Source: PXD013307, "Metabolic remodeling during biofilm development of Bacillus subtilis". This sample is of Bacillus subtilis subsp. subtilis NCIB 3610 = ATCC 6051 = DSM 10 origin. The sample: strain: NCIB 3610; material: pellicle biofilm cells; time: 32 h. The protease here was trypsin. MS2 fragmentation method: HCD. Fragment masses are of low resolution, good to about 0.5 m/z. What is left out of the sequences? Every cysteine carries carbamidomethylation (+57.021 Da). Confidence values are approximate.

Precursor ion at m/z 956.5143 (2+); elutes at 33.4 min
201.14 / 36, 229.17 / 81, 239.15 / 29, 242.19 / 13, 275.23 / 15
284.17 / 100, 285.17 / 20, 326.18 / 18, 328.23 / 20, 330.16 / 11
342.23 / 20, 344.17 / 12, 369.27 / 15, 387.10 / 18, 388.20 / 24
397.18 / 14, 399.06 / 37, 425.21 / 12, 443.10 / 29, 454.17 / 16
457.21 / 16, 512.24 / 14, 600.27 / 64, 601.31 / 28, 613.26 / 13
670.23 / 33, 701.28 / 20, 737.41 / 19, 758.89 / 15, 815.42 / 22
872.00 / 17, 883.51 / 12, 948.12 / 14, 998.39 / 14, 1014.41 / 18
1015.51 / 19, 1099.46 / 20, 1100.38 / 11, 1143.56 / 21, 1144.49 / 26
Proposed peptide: VAIIDTGVEYNHPDLKK (99%)
Molecular formula: C86H138N22O27
Theoretical neutral mass: 1911.0102 Da
Precursor error: +2.0 ppm
Explained intensity: 41%
Cleavages seen: 12 of 16
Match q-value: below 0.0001
Source protein: Minor extracellular protease Vpr (vpr, P29141)
Protein positions: 185-201
Organism: Bacillus subtilis
Precursor neutral mass: 1911.014 Da
Order taken from the database: V1-I3, Y10-N11, P13-D14
Interpreted peaks: [(284.17, "b3"), (600.27, "y5"), (670.23, "b7"), (601.31, "y5 iso1"), (388.20, "y3"), (1143.56, "y9"), (737.41, "y6"), (1014.41, "y8"), (275.23, "y2"), (369.27, "a4"), (397.18, "b4"), (512.24, "b5"), (613.26, "b6"), (883.51, "b16^2+")]